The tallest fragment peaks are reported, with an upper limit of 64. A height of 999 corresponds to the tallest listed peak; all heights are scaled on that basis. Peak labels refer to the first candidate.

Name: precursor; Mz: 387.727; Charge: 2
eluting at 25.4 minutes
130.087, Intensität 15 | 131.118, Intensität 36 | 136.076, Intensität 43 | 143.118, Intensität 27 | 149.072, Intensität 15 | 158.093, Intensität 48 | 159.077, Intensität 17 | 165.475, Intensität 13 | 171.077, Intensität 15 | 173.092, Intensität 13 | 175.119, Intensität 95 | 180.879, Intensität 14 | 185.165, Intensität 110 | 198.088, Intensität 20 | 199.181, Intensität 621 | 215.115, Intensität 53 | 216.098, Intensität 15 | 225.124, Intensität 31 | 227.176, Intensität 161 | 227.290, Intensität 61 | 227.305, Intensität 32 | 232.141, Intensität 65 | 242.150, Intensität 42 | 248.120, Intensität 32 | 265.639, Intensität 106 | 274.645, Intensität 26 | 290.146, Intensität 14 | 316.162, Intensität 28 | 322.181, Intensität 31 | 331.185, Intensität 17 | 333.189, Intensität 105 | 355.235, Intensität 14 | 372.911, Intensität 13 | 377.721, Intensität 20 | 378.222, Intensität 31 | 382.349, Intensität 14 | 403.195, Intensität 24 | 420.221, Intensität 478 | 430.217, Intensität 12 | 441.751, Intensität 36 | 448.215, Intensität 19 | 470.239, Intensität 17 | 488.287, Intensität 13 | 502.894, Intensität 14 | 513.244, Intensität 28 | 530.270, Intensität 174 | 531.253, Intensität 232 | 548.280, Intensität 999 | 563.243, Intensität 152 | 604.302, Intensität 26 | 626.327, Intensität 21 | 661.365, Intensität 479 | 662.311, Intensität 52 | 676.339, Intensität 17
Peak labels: 548.28 (y5), 199.18 (a2), 661.37 (y6), 420.22 (y4), 531.25 (y5-NH3), 530.27 (y5-H2O), 227.18 (b2), 265.64 (y5-H2O++), 333.19 (y3), 175.12 (y1), 232.14 (y2), 215.12 (y2-NH3), 158.09 (y1-NH3), 242.15 (internal LQ), 322.18 (y6-H2O++), 316.16 (y3-NH3), 274.65 (y5++), 403.20 (y4-NH3), 198.09 (internal QS-H2O), 159.08 (internal TG), 331.19 (y6++), 216.10 (internal QS), 355.24 (b3)
Candidate: ILQSTGR
Posterior probability: 99%
Calculated mass: 773.4396 Da | Residues the ladder does not order: none

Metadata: The sample originates from Arabidopsis thaliana. Sample conditions: strain: Col-0; material: seedlings, 7-day-old; extract: streptavidin pull-down of biotinylated proteins, on-bead trypsin digest. Digestion: trypsin. MS/MS on Orbitrap Exploris 480, fragmentation by HCD.